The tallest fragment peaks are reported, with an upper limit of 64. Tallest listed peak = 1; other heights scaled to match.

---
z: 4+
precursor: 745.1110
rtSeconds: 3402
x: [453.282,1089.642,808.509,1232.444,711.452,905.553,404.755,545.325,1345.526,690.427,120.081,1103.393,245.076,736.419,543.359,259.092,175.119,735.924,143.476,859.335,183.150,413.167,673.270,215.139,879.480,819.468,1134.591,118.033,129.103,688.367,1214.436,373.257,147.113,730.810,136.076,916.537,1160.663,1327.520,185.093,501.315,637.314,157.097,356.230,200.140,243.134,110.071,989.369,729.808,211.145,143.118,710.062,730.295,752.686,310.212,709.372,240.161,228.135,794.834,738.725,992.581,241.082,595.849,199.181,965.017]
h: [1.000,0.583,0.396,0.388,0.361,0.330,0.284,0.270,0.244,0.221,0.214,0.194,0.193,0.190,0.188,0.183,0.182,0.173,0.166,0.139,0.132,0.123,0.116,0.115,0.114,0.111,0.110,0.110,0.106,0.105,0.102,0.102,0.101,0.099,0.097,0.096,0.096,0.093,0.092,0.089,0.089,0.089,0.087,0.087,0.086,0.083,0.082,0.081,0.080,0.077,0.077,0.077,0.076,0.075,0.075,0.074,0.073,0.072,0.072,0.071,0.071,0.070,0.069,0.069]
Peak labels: 175.12 y1 +R; 501.32 y4 +VVQ; 711.45 y6 +PI; 356.23 y6^2; 808.51 y7 +P; 404.76 y7^2; 905.55 y8 +P; 453.28 y8^2; 992.58 y9 +S; 1089.64 y10 +P; 545.33 y10^2; 595.85 y11^2 +T; 228.14 b2 +QV; 730.30 b6; 859.34 b7 +E; 1103.39 b9 +ED; 1232.44 b10 +E; 1345.53 b11 +L; 1214.44 b10-18; 1327.52 b11-18; 200.14 a2; 157.10 internal-PS-28; 183.15 internal-PI-28; 185.09 internal-PS; 211.15 internal-PI; 215.14 internal-EL-28; 241.08 internal-EE-18; 243.13 internal-EL; 245.08 internal-ED; 259.09 internal-EE; 310.21 internal-PIV
Possible sequences:
  QVEEEDEEDELIEEATPSPPPIVVQR 0.99
Modifications: none; Monoisotopic mass: 2976.4088 Da; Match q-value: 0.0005; Taxon: Caenorhabditis elegans; Observed mass: 2976.415 Da

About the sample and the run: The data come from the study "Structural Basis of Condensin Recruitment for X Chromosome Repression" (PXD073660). Material from Caenorhabditis elegans was analysed. The study asks how the C. elegans dosage compensation condensin IDC is recruited to the X chromosomes and identifies SDC-3 as an adaptor binding the DPY-27 elbow. Purified recombinant condensin IDC subcomplexes and SDC-3 fragments were cross-linked with BS3 and analysed by cross-linking mass spectrometry to support cryo-EM structural modelling. The peptides come from proteins digested with trypsin. The measurements were made on Orbitrap Ascend.